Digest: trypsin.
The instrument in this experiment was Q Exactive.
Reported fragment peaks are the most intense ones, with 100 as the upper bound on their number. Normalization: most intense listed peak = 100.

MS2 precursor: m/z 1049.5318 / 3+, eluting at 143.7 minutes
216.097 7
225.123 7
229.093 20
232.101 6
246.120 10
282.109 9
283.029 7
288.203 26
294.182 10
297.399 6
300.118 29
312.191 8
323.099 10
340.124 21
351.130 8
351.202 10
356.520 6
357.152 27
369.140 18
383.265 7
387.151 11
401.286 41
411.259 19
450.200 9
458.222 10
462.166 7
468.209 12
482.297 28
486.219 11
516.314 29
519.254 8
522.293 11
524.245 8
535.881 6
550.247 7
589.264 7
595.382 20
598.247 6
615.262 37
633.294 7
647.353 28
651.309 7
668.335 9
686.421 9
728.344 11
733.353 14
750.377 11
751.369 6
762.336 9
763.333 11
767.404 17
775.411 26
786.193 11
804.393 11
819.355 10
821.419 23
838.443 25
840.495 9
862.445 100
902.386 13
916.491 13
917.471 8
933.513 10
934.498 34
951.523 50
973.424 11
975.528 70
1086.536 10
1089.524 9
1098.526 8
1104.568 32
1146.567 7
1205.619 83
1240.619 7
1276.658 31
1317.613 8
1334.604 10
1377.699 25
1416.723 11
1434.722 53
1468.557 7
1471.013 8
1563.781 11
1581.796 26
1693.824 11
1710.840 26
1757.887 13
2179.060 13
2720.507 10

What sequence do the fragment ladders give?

Precursor: m/z 1049.5318; charge: 3+; neutral mass: 3145.574 Da.

y series from the C-terminal end, starting value H2O + H+ (19.018):
y2 288.203: +269.185 = a gap that could be L/I + R
y3 401.286: +113.083 = L/I
y4 516.314: +115.028 = D
y5 647.353: +131.039 = M
y6 775.411: +128.058 = Q
y7 862.445: +87.034 = S
y8 975.528: +113.083 = L/I
y9 1104.568: +129.040 = E
y10 1205.619: +101.051 = T
y11 1276.658: +71.039 = A
y12 1377.699: +101.041 = T
y13 1434.722: +57.023 = G
y14 1581.796: +147.074 = F
y15 1710.840: +129.044 = E
From the end of the y ladder to the whole peptide (MH+): 1435.74 = a gap (residues unknown)

b series, read from the N-terminus, starting from a proton (1.007):
b2 229.093: +228.086 = a gap that could be M + P, or N + N
b3 357.152: +128.059 = Q
b? 668.335: +311.183 = a gap (residues unknown)
b? 767.404: +99.069 = V
b? 838.443: +71.039 = A
b? 951.523: +113.080 = L/I

From b 951.523, y 1710.840 and the neutral mass: 485.23 = a gap (residues unknown)

Reading, N- to C-terminus: {228.086}Q{311.183}VAL{485.23}EFGTATELSQMDL{269.185} (unresolved stretches are given as masses). L is written for L/I.

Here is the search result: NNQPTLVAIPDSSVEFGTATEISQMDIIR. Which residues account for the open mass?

NN weighs 228.086, for the gap of 228.086.
PTL weighs 311.185, for the gap of 311.183.
PDSSV weighs 485.212, for the gap of 485.23.
IR weighs 269.185, for the gap of 269.185.
Whole peptide: calculated 3145.560 Da, measured 3145.574.

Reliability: 99%
Peak identities: y7 at 862.445; y10 at 1205.619; y8 at 975.528; y13 at 1434.722; b9 at 951.523; y3 at 401.286; internal-PDSSVE at 615.262; b9-NH3 at 934.498; y9 at 1104.568; y11 at 1276.658; y4 at 516.314; internal-PDS at 300.118; internal-PTLVA at 482.297; y5 at 647.353; b3 at 357.152; y15 at 1710.840; y6 at 775.411; y2 at 288.203; y14 at 1581.796; b8 at 838.443; y12 at 1377.699; b8-NH3 at 821.419; b3-NH3 at 340.124; internal-PTLVAI at 595.382; b2 at 229.093; internal-PTLV at 411.259; b7 at 767.404; internal-PDSSV at 486.219; y14-H2O at 1563.781; internal-PDSS at 387.151; y13-H2O at 1416.723; b7-NH3 at 750.377; internal-PTL-H2O at 294.182; internal-EISQ at 458.222; b9-H2O at 933.513; y20-H2O(2+) at 1089.524; b6 at 668.335; internal-PDS-H2O at 282.109; internal-PTL at 312.191; y20(2+) at 1098.526; b6-NH3 at 651.309; internal-SQMD at 462.166; internal-SQ at 216.097